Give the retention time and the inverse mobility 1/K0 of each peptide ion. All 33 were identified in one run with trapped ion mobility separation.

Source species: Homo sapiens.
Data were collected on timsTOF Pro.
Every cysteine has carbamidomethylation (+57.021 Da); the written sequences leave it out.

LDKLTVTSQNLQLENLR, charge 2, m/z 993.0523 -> 1/K0 1.201, RT 59.9 min
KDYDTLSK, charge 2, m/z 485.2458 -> 1/K0 0.827, RT 13.7 min
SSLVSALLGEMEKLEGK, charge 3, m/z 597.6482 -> 1/K0 0.869, RT 102.8 min
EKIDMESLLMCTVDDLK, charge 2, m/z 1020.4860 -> 1/K0 1.212, RT 96.2 min
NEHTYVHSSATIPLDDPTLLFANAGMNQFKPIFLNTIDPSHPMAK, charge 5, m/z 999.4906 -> 1/K0 1.182, RT 99.2 min
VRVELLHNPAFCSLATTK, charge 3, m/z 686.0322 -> 1/K0 0.907, RT 57.9 min
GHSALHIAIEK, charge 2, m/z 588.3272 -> 1/K0 0.906, RT 25.9 min
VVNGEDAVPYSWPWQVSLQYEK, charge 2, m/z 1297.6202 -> 1/K0 1.340, RT 91.4 min
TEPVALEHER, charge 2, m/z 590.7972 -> 1/K0 0.931, RT 23.0 min
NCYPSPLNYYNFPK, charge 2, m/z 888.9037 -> 1/K0 1.130, RT 69.5 min
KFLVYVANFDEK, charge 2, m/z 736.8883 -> 1/K0 1.047, RT 58.7 min
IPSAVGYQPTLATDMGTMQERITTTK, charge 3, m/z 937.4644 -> 1/K0 1.132, RT 76.9 min
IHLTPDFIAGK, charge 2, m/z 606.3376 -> 1/K0 0.939, RT 53.3 min
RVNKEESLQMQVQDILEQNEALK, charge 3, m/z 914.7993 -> 1/K0 1.007, RT 71.2 min
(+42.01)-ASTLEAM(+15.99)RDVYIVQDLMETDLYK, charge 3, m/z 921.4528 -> 1/K0 1.155, RT 95.1 min
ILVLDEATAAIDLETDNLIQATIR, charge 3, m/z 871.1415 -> 1/K0 1.119, RT 111.6 min
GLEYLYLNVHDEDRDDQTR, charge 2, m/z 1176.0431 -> 1/K0 1.291, RT 54.3 min
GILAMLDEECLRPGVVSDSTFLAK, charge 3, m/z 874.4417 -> 1/K0 1.017, RT 90.3 min
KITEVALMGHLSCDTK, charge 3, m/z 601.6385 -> 1/K0 0.908, RT 44.1 min
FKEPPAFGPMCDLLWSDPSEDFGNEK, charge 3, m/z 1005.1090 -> 1/K0 1.037, RT 91.0 min
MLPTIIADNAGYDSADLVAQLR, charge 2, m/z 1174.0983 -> 1/K0 1.303, RT 91.8 min
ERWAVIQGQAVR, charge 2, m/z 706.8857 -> 1/K0 1.003, RT 50.7 min
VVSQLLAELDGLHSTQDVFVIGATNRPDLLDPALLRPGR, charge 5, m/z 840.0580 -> 1/K0 1.082, RT 101.0 min
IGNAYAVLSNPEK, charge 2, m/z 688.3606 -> 1/K0 1.010, RT 46.3 min
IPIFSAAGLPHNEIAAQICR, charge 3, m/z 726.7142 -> 1/K0 0.922, RT 73.0 min
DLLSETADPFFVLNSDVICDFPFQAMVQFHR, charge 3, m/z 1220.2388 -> 1/K0 1.123, RT 113.2 min
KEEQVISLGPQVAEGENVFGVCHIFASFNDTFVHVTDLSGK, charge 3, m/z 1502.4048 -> 1/K0 1.240, RT 102.4 min
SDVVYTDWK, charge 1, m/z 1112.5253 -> 1/K0 1.217, RT 44.5 min
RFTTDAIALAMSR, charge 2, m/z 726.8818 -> 1/K0 1.046, RT 57.1 min
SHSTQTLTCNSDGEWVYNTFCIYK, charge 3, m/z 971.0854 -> 1/K0 1.027, RT 73.2 min
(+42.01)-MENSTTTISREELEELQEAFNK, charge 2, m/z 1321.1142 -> 1/K0 1.359, RT 92.1 min
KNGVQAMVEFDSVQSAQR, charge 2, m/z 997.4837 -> 1/K0 1.161, RT 48.7 min
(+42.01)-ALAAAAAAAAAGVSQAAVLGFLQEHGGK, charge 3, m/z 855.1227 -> 1/K0 1.128, RT 113.4 min